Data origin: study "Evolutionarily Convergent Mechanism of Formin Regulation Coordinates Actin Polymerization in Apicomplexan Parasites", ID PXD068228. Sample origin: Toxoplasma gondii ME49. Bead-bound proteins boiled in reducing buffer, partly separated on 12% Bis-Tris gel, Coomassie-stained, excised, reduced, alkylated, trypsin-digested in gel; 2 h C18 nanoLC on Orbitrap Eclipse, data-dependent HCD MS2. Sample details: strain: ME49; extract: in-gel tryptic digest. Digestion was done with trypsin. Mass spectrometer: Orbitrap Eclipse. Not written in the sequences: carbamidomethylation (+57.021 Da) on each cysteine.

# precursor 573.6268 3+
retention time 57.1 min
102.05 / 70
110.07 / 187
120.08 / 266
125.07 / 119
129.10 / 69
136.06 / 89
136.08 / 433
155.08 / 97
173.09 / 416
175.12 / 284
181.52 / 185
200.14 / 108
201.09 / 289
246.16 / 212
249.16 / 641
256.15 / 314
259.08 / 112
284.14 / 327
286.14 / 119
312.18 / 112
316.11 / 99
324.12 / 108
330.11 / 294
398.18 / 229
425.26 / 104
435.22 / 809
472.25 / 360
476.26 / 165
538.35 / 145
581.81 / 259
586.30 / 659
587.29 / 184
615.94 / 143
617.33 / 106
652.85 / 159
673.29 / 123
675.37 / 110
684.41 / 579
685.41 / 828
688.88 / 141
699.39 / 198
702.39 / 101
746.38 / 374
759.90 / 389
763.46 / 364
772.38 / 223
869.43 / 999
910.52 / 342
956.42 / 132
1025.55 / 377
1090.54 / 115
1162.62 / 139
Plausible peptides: {"AEDVAAHDFPQLLHR": "confident"}
Chemical formula: C76H115N23O23; Calculated monoisotopic mass: 1717.8536 Da; Explained intensity: 32%; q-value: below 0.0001; Protein: DUF6827 domain-containing protein (TGME49_306650, S8G6Z4); Protein's organism: Toxoplasma gondii; Precursor neutral mass: 1717.859 Da; Residues whose order the peaks leave open: A1-E2, P10-Q11
Peak annotations:
y1	175.12
y2	312.18
y3	425.26
y4	538.35
y6	763.46
y7	910.52
y8	1025.55
y9	1162.62
y9++	581.81
y10++	617.33
y11++	652.85
y12++	702.39
y13++	759.90
b2	201.09
b3	316.11
b9	956.42
a2	173.09
internal DVA	286.14
immonium E	102.05
immonium H	110.07
immonium F	120.08